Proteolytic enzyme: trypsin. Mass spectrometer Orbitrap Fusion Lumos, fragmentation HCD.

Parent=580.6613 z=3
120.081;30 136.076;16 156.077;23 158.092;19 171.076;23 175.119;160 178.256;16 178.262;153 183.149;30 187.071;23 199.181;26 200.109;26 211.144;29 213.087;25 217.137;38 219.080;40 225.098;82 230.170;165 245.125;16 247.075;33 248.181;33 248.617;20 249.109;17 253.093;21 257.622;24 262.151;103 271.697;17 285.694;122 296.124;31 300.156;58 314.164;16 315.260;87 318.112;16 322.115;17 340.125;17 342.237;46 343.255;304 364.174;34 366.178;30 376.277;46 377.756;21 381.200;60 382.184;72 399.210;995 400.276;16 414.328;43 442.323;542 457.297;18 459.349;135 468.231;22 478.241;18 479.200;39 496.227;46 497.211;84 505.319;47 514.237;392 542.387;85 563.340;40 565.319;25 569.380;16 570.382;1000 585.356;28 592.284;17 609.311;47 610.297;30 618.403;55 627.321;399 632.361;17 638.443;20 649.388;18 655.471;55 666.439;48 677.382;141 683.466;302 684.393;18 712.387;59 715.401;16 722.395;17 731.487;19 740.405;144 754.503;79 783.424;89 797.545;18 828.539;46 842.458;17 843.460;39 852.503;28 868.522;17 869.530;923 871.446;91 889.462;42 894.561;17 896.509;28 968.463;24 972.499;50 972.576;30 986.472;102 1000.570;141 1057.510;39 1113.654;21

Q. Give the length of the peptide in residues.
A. 13 amino acid residues.

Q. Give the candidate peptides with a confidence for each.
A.
* [TMT6plex]-LVQLADMLLN[Deamidated]HSR 0.99

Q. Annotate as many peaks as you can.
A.
- y1-17, 158.09
- y1, 175.12
- internal-AD, 187.07
- y3^2, 200.11
- internal-DM-28, 219.08
- internal-HS, 225.10
- whole tag, 230.17
- y2-17, 245.13
- internal-DM, 247.08
- y4-18^2, 248.62
- y4-17^2, 249.11
- internal-N[Deamidated]H, 253.09
- y4^2, 257.62
- y2, 262.15
- internal-LAD, 300.16
- y5^2, 314.16
- a1, 315.26
- internal-ADM, 318.11
- internal-N[Deamidated]HS-18, 322.12
- internal-N[Deamidated]HS, 340.13
- b1, 343.26
- internal-LN[Deamidated]H, 366.18
- y3-18, 381.20
- y3-17, 382.18
- y3, 399.21
- a2, 414.33
- b2, 442.32
- y4-18, 496.23
- y4-17, 497.21
- y4, 514.24
- a3, 542.39
- b3, 570.38
- y5-18, 609.31
- y5-17, 610.30
- y5, 627.32
- a4, 655.47
- b4-17, 666.44
- b4, 683.47
- y6-18, 722.40
- y6, 740.41
- b5, 754.50
- b12^2, 783.42
- b6-17, 852.50
- b6, 869.53
- y7, 871.45
- y8-18, 968.46
- a7, 972.58
- y8, 986.47
- b7, 1000.57
- y9, 1057.51
- b8, 1113.65

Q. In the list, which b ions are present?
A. b1, b2, b3, b4, b5, b6, b7, b8 and b12.

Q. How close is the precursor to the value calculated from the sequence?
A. The expected m/z is 580.6607, making the error +1.0 ppm.

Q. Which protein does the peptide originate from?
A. Myb-binding protein 1A isoform X3 (Mybbp1a, A0A9J7GDD4), residues 544 to 556 (other genes whose proteins hold it: 1).